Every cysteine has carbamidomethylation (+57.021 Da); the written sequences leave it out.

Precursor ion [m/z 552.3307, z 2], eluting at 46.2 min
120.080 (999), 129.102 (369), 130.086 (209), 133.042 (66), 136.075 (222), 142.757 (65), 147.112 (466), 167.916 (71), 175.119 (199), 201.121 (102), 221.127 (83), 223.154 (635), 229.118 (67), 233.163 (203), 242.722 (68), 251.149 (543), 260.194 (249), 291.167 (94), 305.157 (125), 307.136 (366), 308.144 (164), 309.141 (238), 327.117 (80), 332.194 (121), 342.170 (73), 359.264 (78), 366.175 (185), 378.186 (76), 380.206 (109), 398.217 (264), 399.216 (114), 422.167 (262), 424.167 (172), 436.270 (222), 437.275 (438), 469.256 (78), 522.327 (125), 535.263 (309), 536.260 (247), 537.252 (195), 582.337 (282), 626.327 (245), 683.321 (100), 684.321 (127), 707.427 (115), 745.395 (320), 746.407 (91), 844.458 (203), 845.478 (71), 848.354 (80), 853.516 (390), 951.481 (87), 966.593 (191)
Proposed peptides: {"HLFALYVIK": 0.90}
Modifications: none | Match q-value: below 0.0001 | Protein: carnitine O-palmitoyltransferase (cpt-1, Q9U2F2) | Residues: 656-664 | Measured neutral mass: 1102.647 Da | Order not shown by the fragments: none
Peak identities:
120.08	imm(F)
129.10	y1-H2O+
130.09	y1-NH3+
136.08	imm(Y)
147.11	y1+
223.15	a2+
251.15	b2+
260.19	y2+
332.19	internal-LFA
359.26	y3+
380.21	b3-H2O+
398.22	b3+
469.26	b4+
522.33	y4+
582.34	b5+
745.40	b6+
844.46	b7+
853.52	y7+
966.59	y8+

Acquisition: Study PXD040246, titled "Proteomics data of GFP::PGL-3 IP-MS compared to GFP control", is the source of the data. Sample from Caenorhabditis elegans. Digestion enzyme: trypsin. These are HCD spectra acquired on Orbitrap Exploris 480.